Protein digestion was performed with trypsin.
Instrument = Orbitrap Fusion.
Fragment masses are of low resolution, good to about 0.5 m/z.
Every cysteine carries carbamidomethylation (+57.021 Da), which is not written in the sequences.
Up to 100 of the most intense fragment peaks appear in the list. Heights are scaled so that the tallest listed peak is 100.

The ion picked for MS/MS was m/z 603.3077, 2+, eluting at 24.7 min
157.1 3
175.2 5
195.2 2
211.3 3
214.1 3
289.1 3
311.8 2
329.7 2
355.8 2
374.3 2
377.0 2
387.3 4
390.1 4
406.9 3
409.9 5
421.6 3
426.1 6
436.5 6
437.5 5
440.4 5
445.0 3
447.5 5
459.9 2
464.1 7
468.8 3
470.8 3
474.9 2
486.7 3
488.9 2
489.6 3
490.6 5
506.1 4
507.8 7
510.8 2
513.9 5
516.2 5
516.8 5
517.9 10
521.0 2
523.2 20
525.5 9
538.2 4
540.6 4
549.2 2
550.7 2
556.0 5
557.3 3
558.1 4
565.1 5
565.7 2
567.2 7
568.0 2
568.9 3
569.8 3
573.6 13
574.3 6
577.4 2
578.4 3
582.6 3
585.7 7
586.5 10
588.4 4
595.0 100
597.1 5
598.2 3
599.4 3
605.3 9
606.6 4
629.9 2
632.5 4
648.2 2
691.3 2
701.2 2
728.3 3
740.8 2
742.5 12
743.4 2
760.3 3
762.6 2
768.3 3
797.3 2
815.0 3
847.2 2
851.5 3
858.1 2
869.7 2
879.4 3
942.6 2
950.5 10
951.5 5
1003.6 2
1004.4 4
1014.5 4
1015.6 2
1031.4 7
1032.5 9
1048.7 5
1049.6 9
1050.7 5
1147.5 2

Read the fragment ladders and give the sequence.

The precursor, m/z 603.3077 with charge state 2+, has neutral mass 1204.601 Da.

y ions: C-terminus first, starting mass water plus a proton (19.018):
y1 175.2: +156.2 = R
y2 289.1: +113.9 = N
y 605.3: +316.2 = possibly C(+57.02) + R
y 742.5: +137.2 = H
y 879.4: +136.9 = H
y 950.5: +71.1 = A
y 1049.6: +99.1 = V
The last y ion falls 156.0 short of MH+, which corresponds to R

From these steps alone: RVAHH[316.2]NR.

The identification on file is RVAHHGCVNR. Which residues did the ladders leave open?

GC[+57.0215]V accounts for the 316.2 gap (calc. 316.121).
Whole peptide: calculated 1204.600 Da, measured 1204.601.

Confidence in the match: near certain
Fragment matches: 175.2 [y1 +R] | 289.1 [y2 +N] | 605.3 [y5 +GCV] | 742.5 [y6 +H] | 879.4 [y7 +H] | 950.5 [y8 +A] | 1049.6 [y9 +V] | 525.5 [y9^2] | 1032.5 [y9-NH3] | 1014.5 [b9-NH3] | 743.4 [y6 isotope] | 951.5 [y8 isotope] | 1015.6 [b9-NH3 isotope] | 1050.7 [y9 isotope]